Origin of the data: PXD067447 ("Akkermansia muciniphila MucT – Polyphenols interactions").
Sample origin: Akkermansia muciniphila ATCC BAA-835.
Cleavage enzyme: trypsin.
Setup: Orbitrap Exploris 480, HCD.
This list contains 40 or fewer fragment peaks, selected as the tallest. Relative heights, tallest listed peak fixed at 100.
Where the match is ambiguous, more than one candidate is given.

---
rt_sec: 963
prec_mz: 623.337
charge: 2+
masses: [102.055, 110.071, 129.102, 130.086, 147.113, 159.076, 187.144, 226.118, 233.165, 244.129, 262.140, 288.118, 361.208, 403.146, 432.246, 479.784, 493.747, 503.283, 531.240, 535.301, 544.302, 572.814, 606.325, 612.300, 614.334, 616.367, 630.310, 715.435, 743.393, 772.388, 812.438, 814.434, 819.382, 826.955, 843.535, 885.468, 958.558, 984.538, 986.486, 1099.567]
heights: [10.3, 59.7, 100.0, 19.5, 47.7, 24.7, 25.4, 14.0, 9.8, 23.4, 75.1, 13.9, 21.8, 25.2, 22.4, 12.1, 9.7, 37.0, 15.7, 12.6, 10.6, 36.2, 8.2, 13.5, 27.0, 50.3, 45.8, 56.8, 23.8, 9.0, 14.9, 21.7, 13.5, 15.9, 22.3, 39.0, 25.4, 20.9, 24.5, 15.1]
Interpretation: TGEDKVIAAVDK [0.99]
Elemental formula: C53H92N14O20
Intensity explained: 81%
Bonds covered: 11 of 11
Taxon: Akkermansia muciniphila
Residues the ladder does not order: none
Interpreted peaks:
| m/z | ion |
|---|---|
| 102.055 | E immonium |
| 129.102 | y1-H2O |
| 130.086 | y1-NH3 |
| 147.113 | y1 |
| 159.076 | b2 |
| 244.129 | y2-H2O |
| 262.140 | y2 |
| 288.118 | b3 |
| 361.208 | y3 |
| 403.146 | b4 |
| 432.246 | y4 |
| 479.784 | y9++ |
| 503.283 | y5 |
| 531.240 | b5 |
| 535.301 | y10-H2O++ |
| 544.302 | y10++ |
| 572.814 | y11++ |
| 612.300 | b6-H2O |
| 614.334 | parent-H2O++ |
| 616.367 | y6 |
| 630.310 | b6 |
| 715.435 | y7 |
| 743.393 | b7 |
| 814.434 | b8 |
| 843.535 | y8 |
| 885.468 | b9 |
| 958.558 | y9 |
| 984.538 | b10 |
| 1099.567 | b11 |